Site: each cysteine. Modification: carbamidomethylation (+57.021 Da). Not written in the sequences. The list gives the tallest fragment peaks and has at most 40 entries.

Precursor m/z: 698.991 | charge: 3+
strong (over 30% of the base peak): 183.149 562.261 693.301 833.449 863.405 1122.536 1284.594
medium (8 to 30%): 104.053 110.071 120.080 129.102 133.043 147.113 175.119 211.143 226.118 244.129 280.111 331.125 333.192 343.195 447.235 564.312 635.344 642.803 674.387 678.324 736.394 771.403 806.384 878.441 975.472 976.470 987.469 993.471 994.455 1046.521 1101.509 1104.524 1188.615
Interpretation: DKVQQATSENMGLMDNWK
Assignment confidence: very high, 99%
PTMs: none | Chemical formula: C87H139N25O31S2 | Explained intensity: 45% | Bond coverage: 12 of 17 | Stretches of unproven order: D1-K2, Q4-T7, S8-E9
Peaks accounted for:
y1 +K: 147.11
y2 +W: 333.19
y3 +N: 447.24
y4 +D: 562.26
y5 +M: 693.30
y6 +L: 806.38
y7 +G: 863.41
y8 +M: 994.46
b2 +DK: 244.13
b3 +V: 343.20
b7: 771.40
b9 +SE: 987.47
b10 +N: 1101.51
y1-H2O: 129.10
b2-H2O: 226.12
internal SEN: 331.13
M immonium: 104.05

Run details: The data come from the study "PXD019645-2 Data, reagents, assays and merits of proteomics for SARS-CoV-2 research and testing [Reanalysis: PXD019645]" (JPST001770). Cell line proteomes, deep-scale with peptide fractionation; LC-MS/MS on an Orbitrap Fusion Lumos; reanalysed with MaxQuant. Proteins were proteolysed with trypsin. The data come from Orbitrap Fusion Lumos.